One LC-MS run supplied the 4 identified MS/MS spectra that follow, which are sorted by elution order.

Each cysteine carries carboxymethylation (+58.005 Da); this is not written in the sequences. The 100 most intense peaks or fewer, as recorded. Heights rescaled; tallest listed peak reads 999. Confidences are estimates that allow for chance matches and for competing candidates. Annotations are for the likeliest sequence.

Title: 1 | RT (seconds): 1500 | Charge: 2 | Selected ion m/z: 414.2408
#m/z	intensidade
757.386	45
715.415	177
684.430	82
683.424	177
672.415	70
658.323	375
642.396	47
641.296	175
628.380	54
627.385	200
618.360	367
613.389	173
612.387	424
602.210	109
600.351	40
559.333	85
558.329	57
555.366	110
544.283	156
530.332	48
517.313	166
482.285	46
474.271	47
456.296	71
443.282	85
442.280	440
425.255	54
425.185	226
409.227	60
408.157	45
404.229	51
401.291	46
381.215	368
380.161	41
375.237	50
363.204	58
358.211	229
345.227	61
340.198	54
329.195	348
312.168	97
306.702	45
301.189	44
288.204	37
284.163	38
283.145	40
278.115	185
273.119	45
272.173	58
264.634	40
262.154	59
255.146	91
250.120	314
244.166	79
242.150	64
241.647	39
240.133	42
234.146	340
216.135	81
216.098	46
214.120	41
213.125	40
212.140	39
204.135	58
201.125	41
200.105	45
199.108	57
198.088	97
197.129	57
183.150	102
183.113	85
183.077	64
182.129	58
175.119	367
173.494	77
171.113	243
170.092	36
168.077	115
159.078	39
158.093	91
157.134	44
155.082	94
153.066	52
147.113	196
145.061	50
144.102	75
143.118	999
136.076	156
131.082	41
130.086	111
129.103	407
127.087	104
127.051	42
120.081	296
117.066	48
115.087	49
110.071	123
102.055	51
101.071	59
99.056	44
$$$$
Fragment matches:
175.119 → y1
272.173 → y2
329.195 → y3
442.280 → y4
555.366 → y5
612.387 → y6
683.424 → y7
145.061 → b2
216.098 → b3
273.119 → b4
158.093 → y1-NH3
255.146 → y2-NH3
312.168 → y3-NH3
425.255 → y4-NH3
127.051 → b2-H2O
198.088 → b3-H2O
117.066 → a2
242.150 → int AGL
443.282 → y4 13C
613.389 → y6 13C
684.430 → y7 13C
Peptide matches:
1) GSAGLLGPR - secure
Theoretical neutral mass: 826.4661 Da; Precursor error: +1.1 ppm; Matched intensity: 25%; Bonds covered: 7 of 8; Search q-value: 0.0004; Source protein: Collagen alpha-1(VII) chain (COL7A1, A0A8D1EJ20); Observed mass: 826.467 Da

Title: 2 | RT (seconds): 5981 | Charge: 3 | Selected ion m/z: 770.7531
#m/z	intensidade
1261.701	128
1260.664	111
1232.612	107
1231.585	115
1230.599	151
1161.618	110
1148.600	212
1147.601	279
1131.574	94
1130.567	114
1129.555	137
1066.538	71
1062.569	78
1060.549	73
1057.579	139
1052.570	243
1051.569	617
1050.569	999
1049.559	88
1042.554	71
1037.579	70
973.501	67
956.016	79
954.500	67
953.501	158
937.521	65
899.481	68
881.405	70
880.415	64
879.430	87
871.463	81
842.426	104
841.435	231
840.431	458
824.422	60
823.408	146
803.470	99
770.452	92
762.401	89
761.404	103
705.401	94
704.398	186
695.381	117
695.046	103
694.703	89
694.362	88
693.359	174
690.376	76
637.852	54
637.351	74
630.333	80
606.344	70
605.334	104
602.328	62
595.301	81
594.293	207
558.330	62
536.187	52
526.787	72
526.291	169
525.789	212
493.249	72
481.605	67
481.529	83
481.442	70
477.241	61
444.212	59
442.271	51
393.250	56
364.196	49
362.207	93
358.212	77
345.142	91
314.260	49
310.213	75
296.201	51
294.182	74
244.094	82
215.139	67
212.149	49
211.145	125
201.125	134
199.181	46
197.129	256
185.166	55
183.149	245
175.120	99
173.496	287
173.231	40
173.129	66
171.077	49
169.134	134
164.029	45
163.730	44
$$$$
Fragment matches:
362.207 → y3
493.249 → y4
594.293 → y5
693.359 → y6
840.431 → y7
953.501 → y8
1050.569 → y9
525.789 → y9++
442.271 → b4
605.334 → b5
704.398 → b6
803.470 → b7
1147.601 → b10
1260.664 → b11
823.408 → y7-NH3
637.351 → y11-H2O++
211.145 → b2-NH3
173.129 → int VT-CO
201.125 → int VT
244.094 → int DQ
345.142 → int TDQ
358.212 → int PIF
444.212 → int VTDQ
558.330 → int PIFVT
526.291 → y9++ 13C
595.301 → y5 13C
637.852 → y11-H2O++ 13C
694.362 → y6 13C
705.401 → b6 13C
841.435 → y7 13C
954.500 → y8 13C
1051.569 → y9 13C
1052.570 → y9 13C2
1148.600 → b10 13C
Peptide matches:
1) VKDVYVVTDQIPIFVTMSQK - secure
Theoretical neutral mass: 2309.2341 Da; Precursor error: +1.5 ppm; Matched intensity: 53%; Bonds covered: 12 of 19; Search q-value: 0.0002; Source protein: Transmembrane glycoprotein NMB (GPNMB, A0A4X1T3F0); Observed mass: 2309.237 Da

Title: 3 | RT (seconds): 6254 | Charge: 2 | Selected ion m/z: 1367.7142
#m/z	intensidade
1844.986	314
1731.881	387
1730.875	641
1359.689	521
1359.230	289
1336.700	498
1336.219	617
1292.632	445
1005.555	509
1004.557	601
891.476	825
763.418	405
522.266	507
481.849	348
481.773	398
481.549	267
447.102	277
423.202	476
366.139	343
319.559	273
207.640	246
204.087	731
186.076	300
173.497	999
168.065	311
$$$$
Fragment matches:
1292.632 → y12
1730.875 → y16
423.202 → b4
522.266 → b5
763.418 → b7
891.476 → b8
1004.557 → b9
1359.230 → p-NH3++
1005.555 → b9 13C
1731.881 → y16 13C
Peptide matches:
1) DAVHVLQQLPLLDAM[Oxidation]QESSQGVLAR - probable
Theoretical neutral mass: 2733.4120 Da; Precursor error: +0.7 ppm; Matched intensity: 44%; Bonds covered: 6 of 24; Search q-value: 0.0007; Source protein: BPI fold containing family B member 1 (BPIFB1, A0A4X1T1S8); Observed mass: 2733.414 Da

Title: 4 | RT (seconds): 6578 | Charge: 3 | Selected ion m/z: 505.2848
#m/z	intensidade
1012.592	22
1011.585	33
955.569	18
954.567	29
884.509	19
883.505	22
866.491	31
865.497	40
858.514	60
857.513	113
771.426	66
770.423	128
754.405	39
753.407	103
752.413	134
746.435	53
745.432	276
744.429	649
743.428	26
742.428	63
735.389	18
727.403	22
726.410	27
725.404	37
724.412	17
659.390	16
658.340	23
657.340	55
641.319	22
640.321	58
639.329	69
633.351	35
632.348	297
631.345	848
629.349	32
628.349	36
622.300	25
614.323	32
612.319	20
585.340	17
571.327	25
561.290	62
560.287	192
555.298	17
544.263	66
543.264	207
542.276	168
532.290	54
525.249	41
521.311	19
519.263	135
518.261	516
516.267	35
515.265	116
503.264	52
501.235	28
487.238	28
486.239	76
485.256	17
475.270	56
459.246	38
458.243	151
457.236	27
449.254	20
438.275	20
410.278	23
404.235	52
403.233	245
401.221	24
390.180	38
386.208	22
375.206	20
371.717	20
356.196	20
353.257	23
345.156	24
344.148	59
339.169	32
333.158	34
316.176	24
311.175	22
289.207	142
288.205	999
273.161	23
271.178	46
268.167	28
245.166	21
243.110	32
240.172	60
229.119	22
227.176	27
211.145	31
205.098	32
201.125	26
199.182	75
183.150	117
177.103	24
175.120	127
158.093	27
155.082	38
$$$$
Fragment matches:
175.120 → y1
288.205 → y2
403.233 → y3
518.261 → y4
631.345 → y5
316.176 → y5++
744.429 → y6
857.513 → y7
954.567 → y8
1011.585 → y9
205.098 → b2
333.158 → b3
390.180 → b4
503.264 → b5
560.287 → b6
657.340 → b7
770.423 → b8
883.505 → b9
158.093 → y1-NH3
271.178 → y2-NH3
386.208 → y3-NH3
501.235 → y4-NH3
614.323 → y5-NH3
727.403 → y6-NH3
485.256 → b5-H2O
486.239 → b5-NH3
542.276 → b6-H2O
543.264 → b6-NH3
639.329 → b7-H2O
752.413 → b8-H2O
865.497 → b9-H2O
177.103 → a2
475.270 → a5
532.290 → a6
629.349 → a7
742.428 → a8
155.082 → int GP
183.150 → int PI-CO
199.182 → int IL-CO
201.125 → int LD-CO
211.145 → int PI
227.176 → int IL
229.119 → int LD
243.110 → int GQG
268.167 → int LGP
344.148 → int LDD
356.196 → int GQGL
289.207 → y2 13C
404.235 → y3 13C
487.238 → b5-NH3 13C
519.263 → y4 13C
544.263 → b6-NH3 13C
561.290 → b6 13C
632.348 → y5 13C
633.351 → y5 13C2
658.340 → b7 13C
743.428 → a8 13C
745.432 → y6 13C
746.435 → y6 13C2
771.426 → b8 13C
858.514 → y7 13C
884.509 → b9 13C
955.569 → y8 13C
1012.592 → y9 13C
Peptide matches:
1) FGQGLGPILLDDLR - secure
Theoretical neutral mass: 1512.8300 Da; Precursor error: +1.7 ppm; Matched intensity: 85%; Bonds covered: 12 of 13; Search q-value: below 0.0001; Observed mass: 1512.833 Da

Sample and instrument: The sample under study is from Sus scrofa. Experimental condition: material: vocal fold; treatment: decellularized. Cleaved with trypsin. For these measurements the instrument was Orbitrap Fusion.